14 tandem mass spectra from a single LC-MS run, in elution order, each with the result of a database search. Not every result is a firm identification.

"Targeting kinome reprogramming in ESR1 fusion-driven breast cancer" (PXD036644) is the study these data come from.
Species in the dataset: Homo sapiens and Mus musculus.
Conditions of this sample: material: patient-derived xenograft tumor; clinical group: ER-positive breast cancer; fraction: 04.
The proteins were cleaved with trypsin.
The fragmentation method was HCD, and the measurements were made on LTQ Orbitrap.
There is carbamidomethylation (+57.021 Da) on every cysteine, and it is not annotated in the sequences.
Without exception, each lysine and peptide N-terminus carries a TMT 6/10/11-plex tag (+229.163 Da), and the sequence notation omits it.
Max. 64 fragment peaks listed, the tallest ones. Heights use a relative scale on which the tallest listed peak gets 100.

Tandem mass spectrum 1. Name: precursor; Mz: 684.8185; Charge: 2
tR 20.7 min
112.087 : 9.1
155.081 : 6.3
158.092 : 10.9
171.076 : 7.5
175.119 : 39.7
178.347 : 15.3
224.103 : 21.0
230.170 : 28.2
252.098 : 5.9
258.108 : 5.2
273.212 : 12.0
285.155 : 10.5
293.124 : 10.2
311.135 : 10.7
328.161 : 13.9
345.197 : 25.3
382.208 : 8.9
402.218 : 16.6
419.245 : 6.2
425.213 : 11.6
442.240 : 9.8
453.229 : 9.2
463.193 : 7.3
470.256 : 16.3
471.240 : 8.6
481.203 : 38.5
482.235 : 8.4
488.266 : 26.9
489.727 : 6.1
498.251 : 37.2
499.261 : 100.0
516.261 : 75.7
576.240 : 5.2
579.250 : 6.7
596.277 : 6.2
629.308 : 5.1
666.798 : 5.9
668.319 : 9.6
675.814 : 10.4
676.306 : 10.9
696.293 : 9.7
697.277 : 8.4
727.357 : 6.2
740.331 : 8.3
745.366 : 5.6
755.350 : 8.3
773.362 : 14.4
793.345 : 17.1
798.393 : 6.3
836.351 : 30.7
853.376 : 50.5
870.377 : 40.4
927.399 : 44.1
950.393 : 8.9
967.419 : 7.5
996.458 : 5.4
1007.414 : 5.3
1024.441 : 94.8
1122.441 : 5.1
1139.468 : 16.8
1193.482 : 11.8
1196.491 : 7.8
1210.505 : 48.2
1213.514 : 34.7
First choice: unassigned

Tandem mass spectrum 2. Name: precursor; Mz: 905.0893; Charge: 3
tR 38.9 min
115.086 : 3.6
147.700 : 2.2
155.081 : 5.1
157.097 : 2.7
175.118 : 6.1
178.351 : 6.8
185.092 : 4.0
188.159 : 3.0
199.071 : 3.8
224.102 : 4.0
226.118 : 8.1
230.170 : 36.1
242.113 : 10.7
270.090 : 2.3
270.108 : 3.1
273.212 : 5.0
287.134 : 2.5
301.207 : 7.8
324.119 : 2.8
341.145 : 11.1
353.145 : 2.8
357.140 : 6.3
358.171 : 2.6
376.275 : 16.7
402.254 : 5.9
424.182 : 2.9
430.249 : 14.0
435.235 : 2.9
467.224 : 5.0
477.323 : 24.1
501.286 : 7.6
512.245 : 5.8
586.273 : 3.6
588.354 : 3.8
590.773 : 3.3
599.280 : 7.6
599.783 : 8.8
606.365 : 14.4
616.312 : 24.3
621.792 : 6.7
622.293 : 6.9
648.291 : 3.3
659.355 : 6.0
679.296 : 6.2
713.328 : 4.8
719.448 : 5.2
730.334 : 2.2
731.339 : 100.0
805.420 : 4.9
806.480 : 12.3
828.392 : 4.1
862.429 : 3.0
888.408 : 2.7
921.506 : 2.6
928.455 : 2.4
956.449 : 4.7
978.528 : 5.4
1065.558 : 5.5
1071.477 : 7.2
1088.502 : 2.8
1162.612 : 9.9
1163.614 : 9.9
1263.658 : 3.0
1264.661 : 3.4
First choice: AEADDPQDM(+15.99)ACTPSGDSLETK picked at isotope +1
Estimated confidence: fairly confident, 90%
Peak assignments: 157.097: int PS-28; 185.092: int PS; 224.102: int PSG-18; 226.118: int PQ; 230.170: whole tag; 242.113: int PSG; 273.212: a1; 301.207: b1; 341.145: int DPQ; 357.140: int PSGD; 376.275: y1; 402.254: a2; 430.249: b2; 477.323: y2; 501.286: b3; 588.354: y3-18; 606.365: y3; 616.312: b4; 713.328: b5-18; 719.448: y4; 731.339: b5; 806.480: y5; 828.392: b6; 921.506: y6; 928.455: a7; 956.449: b7; 978.528: y7; 1065.558: y8; 1071.477: b8; 1162.612: y9; 1163.614: y9 isotope; 1263.658: y10; 1264.661: y10 isotope

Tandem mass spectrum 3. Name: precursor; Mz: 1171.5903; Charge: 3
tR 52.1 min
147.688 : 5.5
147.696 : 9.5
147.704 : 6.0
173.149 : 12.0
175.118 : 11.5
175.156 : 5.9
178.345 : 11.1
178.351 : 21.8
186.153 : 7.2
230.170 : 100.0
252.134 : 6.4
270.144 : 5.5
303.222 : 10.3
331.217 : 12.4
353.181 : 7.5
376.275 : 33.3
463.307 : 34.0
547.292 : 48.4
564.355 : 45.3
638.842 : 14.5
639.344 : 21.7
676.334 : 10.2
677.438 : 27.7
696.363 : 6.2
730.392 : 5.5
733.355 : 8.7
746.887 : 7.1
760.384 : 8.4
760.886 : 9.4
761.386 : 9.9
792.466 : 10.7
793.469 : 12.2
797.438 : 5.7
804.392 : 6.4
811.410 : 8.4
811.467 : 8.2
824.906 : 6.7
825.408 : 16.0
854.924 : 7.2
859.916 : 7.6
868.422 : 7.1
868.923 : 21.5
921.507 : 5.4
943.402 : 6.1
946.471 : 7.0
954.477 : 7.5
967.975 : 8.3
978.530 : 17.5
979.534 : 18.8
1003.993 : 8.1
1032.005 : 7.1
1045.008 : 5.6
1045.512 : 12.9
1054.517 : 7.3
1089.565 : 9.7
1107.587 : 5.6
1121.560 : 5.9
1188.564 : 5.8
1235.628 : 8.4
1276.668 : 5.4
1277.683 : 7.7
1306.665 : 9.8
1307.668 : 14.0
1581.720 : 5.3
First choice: TTDEGAKN(+0.98)NEESPTATVAEQGEDITSK picked at isotope +2
Estimated confidence: fairly confident, 90%
Peak assignments: 230.170: whole tag; 252.134: int PTA-18; 270.144: int PTA; 303.222: a1; 331.217: b1; 376.275: y1; 463.307: y2; 547.292: b3; 564.355: y3; 638.842: b8(2+); 639.344: b8(2+) isotope; 676.334: b4; 677.438: y4; 733.355: b5; 760.384: b10(2+); 760.886: b10(2+) isotope; 761.386: b10(2+) 2nd isotope; 792.466: y5; 793.469: y5 isotope; 804.392: b6; 824.906: b11(2+); 825.408: b11(2+) isotope; 859.916: b12-17(2+); 868.422: b12(2+); 868.923: b12(2+) isotope; 921.507: y6; 978.530: y7; 979.534: y7 isotope; 1045.008: b16-17(2+); 1045.512: b16-17(2+) isotope; 1089.565: y8-17; 1235.628: y9; 1276.668: b8; 1306.665: y10; 1307.668: y10 isotope

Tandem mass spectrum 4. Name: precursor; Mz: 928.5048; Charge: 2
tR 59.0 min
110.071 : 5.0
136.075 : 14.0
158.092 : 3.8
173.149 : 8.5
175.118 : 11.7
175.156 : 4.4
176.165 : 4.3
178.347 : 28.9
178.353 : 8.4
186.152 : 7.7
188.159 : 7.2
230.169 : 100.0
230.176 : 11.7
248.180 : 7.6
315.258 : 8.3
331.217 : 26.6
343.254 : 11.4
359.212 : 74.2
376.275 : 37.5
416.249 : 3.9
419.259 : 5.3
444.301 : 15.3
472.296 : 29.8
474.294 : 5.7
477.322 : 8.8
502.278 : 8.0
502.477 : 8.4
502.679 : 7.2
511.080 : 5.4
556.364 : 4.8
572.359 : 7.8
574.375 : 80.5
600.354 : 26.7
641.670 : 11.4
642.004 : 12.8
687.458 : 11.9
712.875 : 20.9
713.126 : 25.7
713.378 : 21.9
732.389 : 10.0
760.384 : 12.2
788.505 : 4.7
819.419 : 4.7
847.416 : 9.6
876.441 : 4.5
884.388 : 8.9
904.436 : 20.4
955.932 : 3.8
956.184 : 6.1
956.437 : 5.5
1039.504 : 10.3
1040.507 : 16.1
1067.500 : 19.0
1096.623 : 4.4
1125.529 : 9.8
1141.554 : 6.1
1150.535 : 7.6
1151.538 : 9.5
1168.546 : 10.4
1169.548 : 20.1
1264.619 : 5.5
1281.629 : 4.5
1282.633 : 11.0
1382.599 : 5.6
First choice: EIQCSGYTLPTK picked at isotope +1
Estimated confidence: confident, 99%
Peak assignments: 136.075: Y immonium; 230.169: whole tag; 331.217: a1; 359.212: b1; 376.275: y1; 444.301: a2; 472.296: b2; 477.322: y2; 556.364: y3-18; 572.359: a3; 574.375: y3; 600.354: b3; 687.458: y4; 732.389: a4; 760.384: b4; 788.505: y5; 819.419: a5; 847.416: b5; 876.441: a6; 904.436: b6; 1039.504: a7; 1040.507: a7 isotope; 1067.500: b7; 1150.535: b8-18; 1151.538: b8-18 isotope; 1168.546: b8; 1169.548: b8 isotope; 1281.629: b9; 1282.633: b9 isotope

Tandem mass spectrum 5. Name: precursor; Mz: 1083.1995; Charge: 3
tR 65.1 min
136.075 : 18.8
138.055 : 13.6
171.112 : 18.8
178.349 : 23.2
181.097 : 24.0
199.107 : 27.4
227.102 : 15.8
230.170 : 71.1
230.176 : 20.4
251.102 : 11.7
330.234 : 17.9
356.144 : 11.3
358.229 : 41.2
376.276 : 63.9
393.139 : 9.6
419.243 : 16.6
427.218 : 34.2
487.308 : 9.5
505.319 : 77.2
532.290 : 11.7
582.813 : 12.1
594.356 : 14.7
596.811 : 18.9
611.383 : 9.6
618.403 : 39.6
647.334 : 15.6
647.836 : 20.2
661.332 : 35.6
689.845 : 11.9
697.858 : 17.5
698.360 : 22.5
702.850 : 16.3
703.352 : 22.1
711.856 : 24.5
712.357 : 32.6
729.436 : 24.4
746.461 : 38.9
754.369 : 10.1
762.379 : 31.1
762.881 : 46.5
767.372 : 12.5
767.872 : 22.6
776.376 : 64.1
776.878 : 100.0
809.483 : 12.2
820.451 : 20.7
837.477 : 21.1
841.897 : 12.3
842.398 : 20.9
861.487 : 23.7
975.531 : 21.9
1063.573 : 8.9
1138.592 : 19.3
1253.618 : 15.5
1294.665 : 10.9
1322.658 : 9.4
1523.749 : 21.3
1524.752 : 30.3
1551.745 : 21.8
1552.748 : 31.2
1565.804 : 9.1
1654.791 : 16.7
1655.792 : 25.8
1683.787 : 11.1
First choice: QPRPEPEEETEMPTLDYNDQIEK picked at isotope +1
Estimated confidence: confident, 99%
Peak assignments: 136.075: Y immonium; 171.112: int PT-28; 181.097: int PT-18; 199.107: int PT; 227.102: int PE; 230.170: whole tag; 330.234: a1; 356.144: int EPE; 358.229: b1; 376.276: y1; 393.139: int DYN; 419.243: b5(2+); 427.218: int PTLD; 487.308: y2-18; 505.319: y2; 532.290: b7(2+); 594.356: b3-17; 596.811: b8(2+); 611.383: b3; 618.403: y3; 661.332: b9(2+); 702.850: b10-18(2+); 703.352: b10-18(2+) isotope; 711.856: b10(2+); 712.357: b10(2+) isotope; 729.436: y4-17; 746.461: y4; 767.372: b11-18(2+); 767.872: b11-18(2+) isotope; 776.376: b11(2+); 776.878: b11(2+) isotope; 809.483: a5; 820.451: b5-17; 837.477: b5; 841.897: b12(2+); 842.398: b12(2+) isotope; 861.487: y5; 975.531: y6; 1063.573: b7; 1138.592: y7; 1253.618: y8; 1523.749: a11; 1524.752: a11 isotope; 1551.745: b11; 1552.748: b11 isotope

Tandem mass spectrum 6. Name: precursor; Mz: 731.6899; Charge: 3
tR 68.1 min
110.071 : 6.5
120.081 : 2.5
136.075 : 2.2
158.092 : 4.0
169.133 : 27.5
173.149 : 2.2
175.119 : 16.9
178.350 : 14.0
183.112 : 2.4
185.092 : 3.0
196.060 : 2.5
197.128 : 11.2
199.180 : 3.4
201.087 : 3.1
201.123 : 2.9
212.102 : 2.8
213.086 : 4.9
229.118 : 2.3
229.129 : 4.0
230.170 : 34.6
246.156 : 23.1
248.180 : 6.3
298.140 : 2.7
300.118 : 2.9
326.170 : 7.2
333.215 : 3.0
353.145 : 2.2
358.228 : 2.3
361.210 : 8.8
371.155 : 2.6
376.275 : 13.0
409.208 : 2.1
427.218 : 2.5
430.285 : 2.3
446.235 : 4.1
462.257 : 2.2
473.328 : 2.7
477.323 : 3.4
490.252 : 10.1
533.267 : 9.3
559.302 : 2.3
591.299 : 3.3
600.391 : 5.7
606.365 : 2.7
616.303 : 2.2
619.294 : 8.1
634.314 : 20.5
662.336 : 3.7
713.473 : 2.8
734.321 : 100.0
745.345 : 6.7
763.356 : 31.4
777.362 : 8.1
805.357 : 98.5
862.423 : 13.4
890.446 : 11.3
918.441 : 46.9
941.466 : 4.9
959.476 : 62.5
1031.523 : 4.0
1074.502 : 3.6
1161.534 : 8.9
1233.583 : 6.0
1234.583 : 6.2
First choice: MEEDALLSDPVETSAEAR picked at isotope +1
Estimated confidence: confident, 99%
Peak assignments: 158.092: y1-17; 169.133: int PV-28; 175.119: y1; 183.112: int LS-18; 185.092: int DP-28; 197.128: int PV; 201.087: int AE; 201.123: int LS; 213.086: int DP; 229.118: int VE; 229.129: y2-17; 230.170: whole tag; 246.156: y2; 300.118: int SDP; 326.170: int PVE; 333.215: a1; 361.210: b1; 427.218: int PVET; 446.235: y4; 462.257: a2; 490.252: b2; 533.267: y5; 591.299: a3; 616.303: y6-18; 619.294: b3; 634.314: y6; 734.321: b4; 745.345: y7-18; 763.356: y7; 777.362: a5; 805.357: b5; 862.423: y8; 890.446: a6; 918.441: b6; 941.466: y9-18; 959.476: y9; 1031.523: b7; 1074.502: y10; 1161.534: y11; 1233.583: b9; 1234.583: b9 isotope

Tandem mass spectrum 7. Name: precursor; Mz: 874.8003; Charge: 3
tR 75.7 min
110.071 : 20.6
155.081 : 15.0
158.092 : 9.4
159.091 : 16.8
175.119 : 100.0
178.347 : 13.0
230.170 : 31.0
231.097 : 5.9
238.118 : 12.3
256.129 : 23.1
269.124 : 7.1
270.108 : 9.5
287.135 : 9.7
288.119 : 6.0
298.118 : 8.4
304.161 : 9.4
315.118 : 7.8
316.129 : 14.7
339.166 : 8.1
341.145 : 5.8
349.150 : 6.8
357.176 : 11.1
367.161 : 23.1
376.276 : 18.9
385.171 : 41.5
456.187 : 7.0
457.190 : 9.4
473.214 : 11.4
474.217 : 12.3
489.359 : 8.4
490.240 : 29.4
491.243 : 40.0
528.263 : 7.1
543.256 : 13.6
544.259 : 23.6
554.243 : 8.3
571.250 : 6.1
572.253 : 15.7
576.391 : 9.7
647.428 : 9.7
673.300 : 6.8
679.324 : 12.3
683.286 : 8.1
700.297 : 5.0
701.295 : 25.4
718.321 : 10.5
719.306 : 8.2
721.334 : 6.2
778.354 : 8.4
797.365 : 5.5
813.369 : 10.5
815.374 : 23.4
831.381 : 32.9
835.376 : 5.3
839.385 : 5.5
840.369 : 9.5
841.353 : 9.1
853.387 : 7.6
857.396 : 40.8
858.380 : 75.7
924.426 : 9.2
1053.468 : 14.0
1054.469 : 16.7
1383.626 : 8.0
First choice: YGNDSSAELSELHSAALASLK picked at isotope +1
Estimated confidence: fairly confident, 90%
Peak assignments: 110.071: H immonium; 230.170: whole tag; 376.276: y1; 489.359: y2; 576.391: y3; 647.428: y4; 679.324: b4; 835.376: b6-18; 853.387: b6; 924.426: b7; 1053.468: b8; 1054.469: b8 isotope

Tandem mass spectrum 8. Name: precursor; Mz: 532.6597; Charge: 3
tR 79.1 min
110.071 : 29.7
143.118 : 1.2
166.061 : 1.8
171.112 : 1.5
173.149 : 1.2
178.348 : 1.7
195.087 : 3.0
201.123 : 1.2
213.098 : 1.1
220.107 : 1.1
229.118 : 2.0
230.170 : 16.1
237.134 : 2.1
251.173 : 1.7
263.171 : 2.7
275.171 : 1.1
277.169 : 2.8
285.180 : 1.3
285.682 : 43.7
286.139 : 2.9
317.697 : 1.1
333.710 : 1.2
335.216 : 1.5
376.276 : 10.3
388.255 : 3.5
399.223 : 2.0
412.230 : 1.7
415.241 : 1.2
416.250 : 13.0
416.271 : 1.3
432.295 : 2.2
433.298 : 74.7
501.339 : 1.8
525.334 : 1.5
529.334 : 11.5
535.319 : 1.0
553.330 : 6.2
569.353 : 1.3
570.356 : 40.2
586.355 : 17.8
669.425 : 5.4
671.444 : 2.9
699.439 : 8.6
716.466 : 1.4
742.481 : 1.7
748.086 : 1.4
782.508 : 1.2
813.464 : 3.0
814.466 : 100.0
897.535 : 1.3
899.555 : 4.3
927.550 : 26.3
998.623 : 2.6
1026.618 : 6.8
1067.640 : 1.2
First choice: WIGLDLVHGK
Estimated confidence: fairly confident, 90%
Peak assignments: 110.071: H immonium; 143.118: int IG-28; 171.112: int IG; 195.087: int HG; 201.123: int LD-28; 229.118: int LD; 230.170: whole tag; 237.134: int VH; 277.169: y3-17(2+); 285.682: y3(2+); 286.139: int GLD; 335.216: y4(2+); 376.276: y1; 388.255: a1; 399.223: int IGLD; 416.250: b1; 416.271: y2-17; 433.298: y2; 501.339: a2; 529.334: b2; 553.330: y3-17; 570.356: y3; 586.355: b3; 669.425: y4; 671.444: a4; 699.439: b4; 782.508: y5; 814.466: b5; 897.535: y6; 899.555: a6; 927.550: b6; 998.623: a7; 1026.618: b7; 1067.640: y8

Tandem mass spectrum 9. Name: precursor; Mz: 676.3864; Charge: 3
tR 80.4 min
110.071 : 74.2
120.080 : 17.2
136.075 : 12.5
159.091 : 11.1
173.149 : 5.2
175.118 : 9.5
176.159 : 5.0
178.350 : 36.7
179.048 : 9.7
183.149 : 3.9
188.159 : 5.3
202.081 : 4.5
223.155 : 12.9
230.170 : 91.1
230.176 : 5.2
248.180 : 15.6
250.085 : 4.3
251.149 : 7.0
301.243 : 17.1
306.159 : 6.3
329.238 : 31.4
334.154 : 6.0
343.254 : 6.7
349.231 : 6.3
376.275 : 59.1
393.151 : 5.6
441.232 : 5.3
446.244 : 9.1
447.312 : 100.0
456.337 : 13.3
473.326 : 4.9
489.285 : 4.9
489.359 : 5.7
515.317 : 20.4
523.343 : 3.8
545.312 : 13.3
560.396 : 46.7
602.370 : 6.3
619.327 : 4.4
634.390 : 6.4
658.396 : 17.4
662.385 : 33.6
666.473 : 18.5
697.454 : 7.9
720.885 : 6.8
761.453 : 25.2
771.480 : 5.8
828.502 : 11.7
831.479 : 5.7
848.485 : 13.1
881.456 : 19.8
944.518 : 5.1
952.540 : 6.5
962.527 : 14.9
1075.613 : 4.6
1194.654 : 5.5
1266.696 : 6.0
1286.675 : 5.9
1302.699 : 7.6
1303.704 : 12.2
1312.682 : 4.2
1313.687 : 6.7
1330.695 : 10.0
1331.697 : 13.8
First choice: VWFVSNID(-18.01)GTHIAK
Estimated confidence: leaning, 70%
Lower-ranked matches: VWFVSNIDGT(-18.01)HIAK [doubtful, 20%]
The doubt is over which residue is modified.
Peak assignments under the best match: 110.071: H immonium; 120.080: F immonium; 159.091: W immonium; 202.081: int SN; 223.155: int HI-28; 230.170: whole tag; 251.149: int HI; 301.243: a1; 306.159: int WF-28; 329.238: b1; 334.154: int WF; 349.231: y4(2+); 376.275: y1; 393.151: int D(-18.01)GTH; 447.312: y2; 515.317: b2; 560.396: y3; 634.390: a3; 662.385: b3; 697.454: y4; 761.453: b4; 848.485: b5; 944.518: b6-18; 952.540: y7; 962.527: b6; 1075.613: b7; 1266.696: y10; 1302.699: a10; 1312.682: b10-18; 1330.695: b10; 1331.697: b10 isotope

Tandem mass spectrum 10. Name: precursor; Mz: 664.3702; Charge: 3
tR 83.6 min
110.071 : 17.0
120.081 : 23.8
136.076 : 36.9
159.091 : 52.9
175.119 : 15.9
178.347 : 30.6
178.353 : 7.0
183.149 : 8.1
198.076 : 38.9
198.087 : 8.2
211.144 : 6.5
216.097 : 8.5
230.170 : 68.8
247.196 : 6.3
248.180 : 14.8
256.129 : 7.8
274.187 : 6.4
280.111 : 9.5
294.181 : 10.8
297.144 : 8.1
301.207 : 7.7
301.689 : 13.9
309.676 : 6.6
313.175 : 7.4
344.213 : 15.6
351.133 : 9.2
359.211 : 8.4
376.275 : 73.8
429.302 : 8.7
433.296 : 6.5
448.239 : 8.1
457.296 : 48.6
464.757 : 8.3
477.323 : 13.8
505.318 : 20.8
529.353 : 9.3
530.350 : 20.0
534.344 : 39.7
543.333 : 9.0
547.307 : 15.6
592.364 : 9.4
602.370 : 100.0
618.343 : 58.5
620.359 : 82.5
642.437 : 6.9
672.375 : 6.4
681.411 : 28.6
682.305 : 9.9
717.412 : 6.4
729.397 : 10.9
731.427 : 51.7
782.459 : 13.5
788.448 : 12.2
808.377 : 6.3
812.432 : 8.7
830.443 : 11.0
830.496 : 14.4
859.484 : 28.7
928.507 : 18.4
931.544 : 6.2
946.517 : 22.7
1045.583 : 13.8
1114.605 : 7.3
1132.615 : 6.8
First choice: W(+31.99)VAIQSVSAWPEK
Estimated confidence: fairly confident, 90%
Peak assignments: 159.091: W immonium; 198.087: int QS-18; 216.097: int QS; 230.170: whole tag; 301.689: y3(2+); 376.275: y1; 448.239: b1; 464.757: y6-18(2+); 505.318: y2; 547.307: b2; 602.370: y3; 618.343: b3; 731.427: b4; 788.448: y4; 859.484: b5; 928.507: b6-18; 946.517: b6; 1045.583: b7; 1114.605: b8-18; 1132.615: b8

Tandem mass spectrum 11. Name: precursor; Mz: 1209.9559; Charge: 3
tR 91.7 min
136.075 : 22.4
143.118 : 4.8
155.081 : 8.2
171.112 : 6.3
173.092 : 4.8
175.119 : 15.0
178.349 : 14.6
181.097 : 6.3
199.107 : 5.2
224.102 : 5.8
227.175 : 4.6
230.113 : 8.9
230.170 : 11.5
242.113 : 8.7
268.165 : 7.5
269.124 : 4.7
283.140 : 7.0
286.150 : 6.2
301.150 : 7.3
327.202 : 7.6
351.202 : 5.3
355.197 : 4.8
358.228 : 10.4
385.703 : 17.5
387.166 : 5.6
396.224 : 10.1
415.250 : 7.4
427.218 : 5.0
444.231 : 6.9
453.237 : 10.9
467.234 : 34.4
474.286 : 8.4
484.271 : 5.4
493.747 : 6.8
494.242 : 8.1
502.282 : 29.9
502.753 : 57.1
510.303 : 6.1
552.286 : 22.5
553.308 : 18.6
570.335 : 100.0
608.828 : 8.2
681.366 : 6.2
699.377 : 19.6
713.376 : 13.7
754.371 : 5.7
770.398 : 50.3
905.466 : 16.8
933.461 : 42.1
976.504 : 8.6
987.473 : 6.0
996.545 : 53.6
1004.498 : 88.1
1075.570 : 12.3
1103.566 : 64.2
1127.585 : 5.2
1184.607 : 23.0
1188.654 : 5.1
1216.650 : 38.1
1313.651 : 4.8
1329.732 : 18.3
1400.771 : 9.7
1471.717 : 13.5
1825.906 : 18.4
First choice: QGSPNGYAVLLATQATPSGLGTEGMPTVEPGLQR picked at isotope +1
Estimated confidence: fairly confident, 85%
Lower-ranked matches: QGSPNGYAVLLATQ(+0.98)ATPSGLGTEGMPTVEPGLQR [doubtful, 10%]
Deamidation and a 13C precursor both add about 1 Da.
Peak assignments under the best match: 136.075: Y immonium; 143.118: int AV-28; 155.081: int PG; 171.112: int AV; 173.092: int AT; 175.119: y1; 181.097: int TP-18; 199.107: int TP; 224.102: int GSP-18; 227.175: int LL; 230.113: int TQ; 230.170: whole tag; 242.113: int GSP; 268.165: int PGL; 269.124: int PNG; 283.140: int ATQ-18; 286.150: y2-17; 301.150: int ATQ; 355.197: int PSGL; 358.228: b1; 387.166: int GMPT; 396.224: int PGLQ; 415.250: b2; 427.218: int PTVE; 474.286: a3; 484.271: b3-18; 502.282: b3; 553.308: y5-17; 570.335: y5; 681.366: y6-18; 699.377: y6; 713.376: b5; 770.398: b6; 905.466: a7; 933.461: b7; 976.504: a8; 987.473: b8-17; 996.545: y9; 1004.498: b8; 1075.570: a9; 1103.566: b9; 1127.585: y10; 1184.607: y11; 1188.654: a10; 1216.650: b10; 1313.651: y12; 1329.732: b11; 1400.771: b12; 1471.717: y14; 1825.906: y18

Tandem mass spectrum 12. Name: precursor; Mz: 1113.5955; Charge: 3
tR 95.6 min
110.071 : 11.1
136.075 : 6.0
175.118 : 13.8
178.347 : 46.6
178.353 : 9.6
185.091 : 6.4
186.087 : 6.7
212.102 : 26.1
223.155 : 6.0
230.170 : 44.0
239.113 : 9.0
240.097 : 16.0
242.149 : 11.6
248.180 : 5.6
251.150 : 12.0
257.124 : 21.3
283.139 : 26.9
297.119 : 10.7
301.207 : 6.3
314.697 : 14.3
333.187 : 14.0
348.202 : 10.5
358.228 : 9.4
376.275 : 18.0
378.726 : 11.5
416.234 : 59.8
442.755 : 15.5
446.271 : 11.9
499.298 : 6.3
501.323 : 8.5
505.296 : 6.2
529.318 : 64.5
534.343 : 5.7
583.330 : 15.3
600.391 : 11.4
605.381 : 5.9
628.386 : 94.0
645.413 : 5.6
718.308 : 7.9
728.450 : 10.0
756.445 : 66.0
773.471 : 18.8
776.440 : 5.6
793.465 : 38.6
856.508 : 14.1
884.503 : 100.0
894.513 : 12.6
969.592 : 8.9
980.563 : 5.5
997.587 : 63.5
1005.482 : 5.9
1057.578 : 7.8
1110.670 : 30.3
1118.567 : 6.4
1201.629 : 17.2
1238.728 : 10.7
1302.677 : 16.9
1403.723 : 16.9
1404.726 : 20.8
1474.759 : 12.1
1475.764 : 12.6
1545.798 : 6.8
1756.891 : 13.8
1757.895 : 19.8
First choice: ADIVQQLLQQGASPNAATTSGYTPLHLSAR picked at isotope +1
Estimated confidence: confident, 98%
Peak assignments: 110.071: H immonium; 136.075: Y immonium; 175.118: y1; 185.091: int SP; 186.087: int QG; 212.102: int PN; 223.155: int LH-28; 230.170: whole tag; 242.149: int QL; 251.150: int LH; 257.124: int QQ; 283.139: int PNA; 301.207: b1; 333.187: y3; 348.202: int PLH; 416.234: b2; 446.271: y4; 501.323: a3; 529.318: b3; 583.330: y5; 600.391: a4; 628.386: b4; 728.450: a5; 756.445: b5; 776.440: y7-17; 793.465: y7; 856.508: a6; 884.503: b6; 894.513: y8; 969.592: a7; 980.563: b7-17; 997.587: b7; 1057.578: y9; 1110.670: b8; 1201.629: y11; 1238.728: b9; 1302.677: y12; 1403.723: y13; 1404.726: y13 isotope; 1474.759: y14; 1475.764: y14 isotope; 1545.798: y15; 1756.891: y17; 1757.895: y17 isotope

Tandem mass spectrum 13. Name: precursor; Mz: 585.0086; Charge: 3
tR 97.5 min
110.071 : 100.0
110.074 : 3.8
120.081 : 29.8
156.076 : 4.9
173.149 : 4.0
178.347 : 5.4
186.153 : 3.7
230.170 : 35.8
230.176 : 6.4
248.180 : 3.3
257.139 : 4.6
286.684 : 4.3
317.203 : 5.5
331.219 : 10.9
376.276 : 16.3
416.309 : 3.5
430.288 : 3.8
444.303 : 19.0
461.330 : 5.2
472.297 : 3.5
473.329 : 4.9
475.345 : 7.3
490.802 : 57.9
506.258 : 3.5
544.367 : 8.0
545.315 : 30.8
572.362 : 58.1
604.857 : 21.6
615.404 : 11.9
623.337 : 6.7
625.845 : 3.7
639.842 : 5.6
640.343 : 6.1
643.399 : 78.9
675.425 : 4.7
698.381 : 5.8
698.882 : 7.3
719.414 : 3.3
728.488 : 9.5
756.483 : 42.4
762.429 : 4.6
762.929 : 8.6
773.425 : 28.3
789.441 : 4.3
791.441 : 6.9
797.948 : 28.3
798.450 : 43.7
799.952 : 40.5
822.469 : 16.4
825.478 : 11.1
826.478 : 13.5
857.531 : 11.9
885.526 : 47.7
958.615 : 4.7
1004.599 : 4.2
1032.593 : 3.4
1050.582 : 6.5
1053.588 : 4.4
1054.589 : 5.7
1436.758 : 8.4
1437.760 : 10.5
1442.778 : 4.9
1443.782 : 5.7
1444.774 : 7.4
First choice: SLDLDGIIAEVK + a sodium ion in place of a proton (+21.982 Da) (site open)
Estimated confidence: fairly confident, 90%
Peak assignments: 230.170: whole tag; 317.203: b1; 376.276: y1; 430.288: b2; 475.345: y2; 490.802: y7(2+); 545.315: b3; 604.857: y9(2+); 773.425: b5

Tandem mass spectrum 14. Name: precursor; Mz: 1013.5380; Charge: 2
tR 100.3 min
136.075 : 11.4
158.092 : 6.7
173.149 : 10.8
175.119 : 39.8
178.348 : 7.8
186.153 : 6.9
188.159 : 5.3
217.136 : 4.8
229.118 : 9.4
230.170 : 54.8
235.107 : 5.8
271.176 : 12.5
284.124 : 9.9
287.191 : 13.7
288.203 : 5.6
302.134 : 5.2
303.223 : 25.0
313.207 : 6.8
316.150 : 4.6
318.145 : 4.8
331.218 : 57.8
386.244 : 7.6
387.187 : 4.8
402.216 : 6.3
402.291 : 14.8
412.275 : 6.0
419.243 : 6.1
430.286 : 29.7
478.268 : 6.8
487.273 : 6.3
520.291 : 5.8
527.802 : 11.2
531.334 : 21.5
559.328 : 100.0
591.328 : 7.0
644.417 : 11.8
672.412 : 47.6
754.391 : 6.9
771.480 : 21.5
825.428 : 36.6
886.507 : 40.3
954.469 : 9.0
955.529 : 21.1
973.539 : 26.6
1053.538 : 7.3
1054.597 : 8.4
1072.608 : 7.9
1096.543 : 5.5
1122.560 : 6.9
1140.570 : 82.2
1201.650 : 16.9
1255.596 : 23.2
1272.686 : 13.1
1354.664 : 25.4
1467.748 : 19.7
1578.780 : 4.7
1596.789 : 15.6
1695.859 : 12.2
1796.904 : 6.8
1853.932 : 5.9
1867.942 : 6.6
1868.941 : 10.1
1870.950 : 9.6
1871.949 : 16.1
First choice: TVEIVDSVEAYATMLR
Estimated confidence: confident, 99%
Peak assignments: 136.075: Y immonium; 158.092: y1-17; 175.119: y1; 229.118: int VE; 230.170: whole tag; 235.107: int AY; 271.176: y2-17; 284.124: int VDS-18; 288.203: y2; 302.134: int VDS; 303.223: a1; 316.150: int SVE; 331.218: b1; 387.187: int SVEA; 402.216: y3-17; 402.291: a2; 412.275: b2-18; 419.243: y3; 430.286: b2; 520.291: y4; 531.334: a3; 559.328: b3; 591.328: y5; 644.417: a4; 672.412: b4; 754.391: y6; 771.480: b5; 825.428: y7; 886.507: b6; 954.469: y8; 955.529: b7-18; 973.539: b7; 1053.538: y9; 1054.597: b8-18; 1072.608: b8; 1122.560: y10-18; 1140.570: y10; 1201.650: b9; 1255.596: y11; 1272.686: b10; 1354.664: y12; 1467.748: y13; 1578.780: y14-18; 1596.789: y14; 1695.859: y15